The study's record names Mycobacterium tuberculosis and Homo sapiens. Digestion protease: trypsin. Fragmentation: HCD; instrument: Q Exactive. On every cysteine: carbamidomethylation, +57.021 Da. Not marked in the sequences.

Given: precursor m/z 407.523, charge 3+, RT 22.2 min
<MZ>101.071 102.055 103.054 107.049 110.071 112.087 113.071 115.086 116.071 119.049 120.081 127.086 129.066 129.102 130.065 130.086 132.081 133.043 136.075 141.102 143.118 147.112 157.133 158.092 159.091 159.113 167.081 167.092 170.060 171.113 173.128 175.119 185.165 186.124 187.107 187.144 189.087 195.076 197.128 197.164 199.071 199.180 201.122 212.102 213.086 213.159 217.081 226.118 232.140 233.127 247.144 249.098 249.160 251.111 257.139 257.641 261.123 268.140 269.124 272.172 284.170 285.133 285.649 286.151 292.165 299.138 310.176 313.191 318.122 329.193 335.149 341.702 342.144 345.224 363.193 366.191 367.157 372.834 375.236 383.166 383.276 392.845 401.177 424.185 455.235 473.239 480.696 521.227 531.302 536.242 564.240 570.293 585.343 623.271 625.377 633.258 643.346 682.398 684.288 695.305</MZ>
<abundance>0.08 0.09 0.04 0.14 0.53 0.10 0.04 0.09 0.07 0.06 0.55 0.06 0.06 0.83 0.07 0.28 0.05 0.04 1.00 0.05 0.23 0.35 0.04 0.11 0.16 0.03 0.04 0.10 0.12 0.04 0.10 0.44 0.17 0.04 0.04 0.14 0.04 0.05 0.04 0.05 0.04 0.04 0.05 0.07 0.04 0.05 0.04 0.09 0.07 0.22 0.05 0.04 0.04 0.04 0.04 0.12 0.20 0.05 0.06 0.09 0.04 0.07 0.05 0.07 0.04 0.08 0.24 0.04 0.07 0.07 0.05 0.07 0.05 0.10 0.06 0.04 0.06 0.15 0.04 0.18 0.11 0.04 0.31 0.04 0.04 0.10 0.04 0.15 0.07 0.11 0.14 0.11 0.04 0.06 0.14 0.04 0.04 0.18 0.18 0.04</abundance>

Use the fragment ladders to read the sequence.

The precursor at m/z 407.523 with charge 3+ has a neutral mass of 1219.547 Da.

y series, reading in from the C-terminus, initial value water plus a proton (19.018):
y1 147.112: +128.094 = K
y2 310.176: +163.064 = Y
y3 473.239: +163.063 = Y
y4 570.293: +97.054 = P
The last y ion falls 650.26 short of MH+, which corresponds to residues not identified by this step

In the b series, reading runs from the N-terminus and begins at a proton (1.007):
b2 286.151: +285.144 = a gap (could be E + R, or V + W, in either order)
b3 401.177: +115.026 = D
b4 564.240: +163.063 = Y

Across the two ladders, b 564.240 to the complement of y 570.293: 87.03 = S

Putting the steps together: [285.144 Da]DYSPYYK. This is not a full sequence.

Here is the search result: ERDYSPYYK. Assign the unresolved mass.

The gap of 285.144 is ER, calculated 285.144.
Its calculated mass is 1219.551 Da, and the precursor gives 1219.547.

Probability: 99%
Annotation:
m/z 136.075: Y immonium
m/z 129.102: y1-H2O+
m/z 147.112: y1+
m/z 401.177: b3+
m/z 130.086: y1-NH3+
m/z 310.176: y2+
m/z 383.166: b3-H2O+
m/z 564.240: b4+
m/z 536.242: a4+
m/z 570.293: y4+
m/z 112.087: R-NH3 immonium
m/z 473.239: y3+
m/z 102.055: a1+
m/z 286.151: b2+
m/z 269.124: b2-NH3+
m/z 285.649: y4++
m/z 268.140: b2-H2O+
m/z 292.165: y2-H2O+
m/z 633.258: b5-H2O+
m/z 424.185: internal PYY